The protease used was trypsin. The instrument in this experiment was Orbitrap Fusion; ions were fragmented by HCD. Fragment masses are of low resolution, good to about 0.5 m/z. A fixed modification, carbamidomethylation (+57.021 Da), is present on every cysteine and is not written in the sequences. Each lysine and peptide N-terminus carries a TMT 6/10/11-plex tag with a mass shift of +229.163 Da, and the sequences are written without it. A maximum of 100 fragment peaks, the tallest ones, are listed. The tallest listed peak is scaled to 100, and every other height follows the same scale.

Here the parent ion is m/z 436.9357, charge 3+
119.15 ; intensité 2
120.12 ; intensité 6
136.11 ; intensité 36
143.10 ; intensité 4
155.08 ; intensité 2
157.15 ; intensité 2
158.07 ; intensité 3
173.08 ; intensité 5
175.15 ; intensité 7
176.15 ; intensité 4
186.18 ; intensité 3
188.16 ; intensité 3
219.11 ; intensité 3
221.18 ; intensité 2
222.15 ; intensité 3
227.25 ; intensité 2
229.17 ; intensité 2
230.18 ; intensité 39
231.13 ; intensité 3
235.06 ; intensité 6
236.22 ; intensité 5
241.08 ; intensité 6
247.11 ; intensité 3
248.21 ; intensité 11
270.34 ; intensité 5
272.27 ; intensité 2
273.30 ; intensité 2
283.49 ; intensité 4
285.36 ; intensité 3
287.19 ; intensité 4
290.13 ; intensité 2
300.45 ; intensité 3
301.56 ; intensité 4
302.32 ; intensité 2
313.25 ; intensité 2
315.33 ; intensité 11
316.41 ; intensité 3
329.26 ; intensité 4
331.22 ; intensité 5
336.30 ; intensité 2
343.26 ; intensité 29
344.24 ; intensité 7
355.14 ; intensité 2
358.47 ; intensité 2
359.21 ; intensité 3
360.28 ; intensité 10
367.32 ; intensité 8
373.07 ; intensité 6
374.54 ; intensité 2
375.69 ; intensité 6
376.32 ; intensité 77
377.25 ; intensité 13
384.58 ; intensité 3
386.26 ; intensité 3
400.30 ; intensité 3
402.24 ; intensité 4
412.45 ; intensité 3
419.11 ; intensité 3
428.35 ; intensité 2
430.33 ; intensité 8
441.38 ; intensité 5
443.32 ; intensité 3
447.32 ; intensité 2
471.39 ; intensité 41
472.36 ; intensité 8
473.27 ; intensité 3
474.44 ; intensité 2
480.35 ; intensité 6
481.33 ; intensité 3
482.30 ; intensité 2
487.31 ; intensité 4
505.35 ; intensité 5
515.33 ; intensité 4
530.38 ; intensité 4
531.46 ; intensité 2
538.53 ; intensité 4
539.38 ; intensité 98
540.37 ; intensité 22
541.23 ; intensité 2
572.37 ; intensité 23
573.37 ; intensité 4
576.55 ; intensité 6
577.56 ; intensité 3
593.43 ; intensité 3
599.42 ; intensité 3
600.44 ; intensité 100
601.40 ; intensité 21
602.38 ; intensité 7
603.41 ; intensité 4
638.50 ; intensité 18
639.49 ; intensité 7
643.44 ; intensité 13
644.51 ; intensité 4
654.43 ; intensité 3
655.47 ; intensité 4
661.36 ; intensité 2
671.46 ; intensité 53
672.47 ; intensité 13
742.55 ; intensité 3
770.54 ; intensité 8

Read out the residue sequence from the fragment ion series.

Precursor at m/z 436.9357 and 3+, hence neutral mass 1307.785 Da.

The y series is read from the C-terminus and starts from water plus a proton (19.018):
y1 376.32: +357.30 = K(+229.16)
y2 539.38: +163.06 = Y
y3 638.50: +99.12 = V
Final y -> MH+: 670.29 = residues not identified by this step

Beginning at a proton (1.007), read the b ions from the N-terminus:
b1 343.26: +342.25 = L/I with the terminal +229.16
b2 471.39: +128.13 = Q
b3 600.44: +129.05 = E
b4 671.46: +71.02 = A
b5 770.54: +99.08 = V
Step from the last b ion to MH+ less water: 520.24 = a gap, perhaps K(+229.16) + Y

The matched sequence, IQEAVYK, has a theoretical mass of 1307.785 Da. The ladders do not distinguish L from I.

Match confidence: almost certain, 99%
Peak identities: imm. Y 136.11; a1 315.33; b1 343.26; y1 376.32; y1 iso1 377.25; b2 471.39; b2 iso1 472.36; y2 539.38; y2 iso1 540.37; a3 572.37; b3 600.44; b3 iso1 601.40; y3 638.50; y3 iso1 639.49; a4 643.44; b4 671.46; b4 iso1 672.47; b5 770.54